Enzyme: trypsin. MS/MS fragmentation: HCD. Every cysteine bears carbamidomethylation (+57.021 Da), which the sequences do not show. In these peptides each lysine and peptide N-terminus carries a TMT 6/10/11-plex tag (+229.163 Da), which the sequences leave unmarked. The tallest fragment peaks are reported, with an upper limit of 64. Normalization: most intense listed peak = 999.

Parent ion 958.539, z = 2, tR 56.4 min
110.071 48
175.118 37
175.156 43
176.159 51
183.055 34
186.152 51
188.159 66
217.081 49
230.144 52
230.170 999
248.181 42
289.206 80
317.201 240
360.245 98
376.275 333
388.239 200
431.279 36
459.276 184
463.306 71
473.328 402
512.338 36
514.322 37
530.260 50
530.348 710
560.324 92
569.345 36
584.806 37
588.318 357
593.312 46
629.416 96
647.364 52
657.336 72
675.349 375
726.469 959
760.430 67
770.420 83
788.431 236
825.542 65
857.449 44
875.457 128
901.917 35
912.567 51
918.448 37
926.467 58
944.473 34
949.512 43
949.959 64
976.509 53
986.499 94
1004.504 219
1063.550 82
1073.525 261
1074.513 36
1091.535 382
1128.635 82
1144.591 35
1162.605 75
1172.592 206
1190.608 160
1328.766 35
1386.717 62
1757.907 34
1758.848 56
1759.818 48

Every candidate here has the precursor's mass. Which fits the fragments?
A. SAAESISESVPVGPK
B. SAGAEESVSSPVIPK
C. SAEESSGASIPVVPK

Option A, SAAESISESVPVGPK.

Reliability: 0.99
Annotated peaks: 230.170 is intact tag; 726.469 is y5; 530.348 is y3; 473.328 is y2; 1091.535 is b9; 675.349 is b5; 588.318 is b4; 376.275 is y1; 1073.525 is b9-H2O; 317.201 is b1; 788.431 is b6; 1004.504 is b8; 1172.592 is b10-H2O; 388.239 is b2; 459.276 is b3; 1190.608 is b10; 875.457 is b7; 360.245 is a2; 629.416 is y4; 986.499 is b8-H2O; 560.324 is a4; 770.420 is b6-H2O; 1063.550 is a9; 1128.635 is y9; 289.206 is a1; 1162.605 is a10; 657.336 is b5-H2O; 825.542 is y6; 1386.717 is b12; 976.509 is a8; 912.567 is y7; 217.081 is int(ES); 857.449 is b7-H2O; 431.279 is a3; 512.338 is y3-H2O; 1328.766 is y11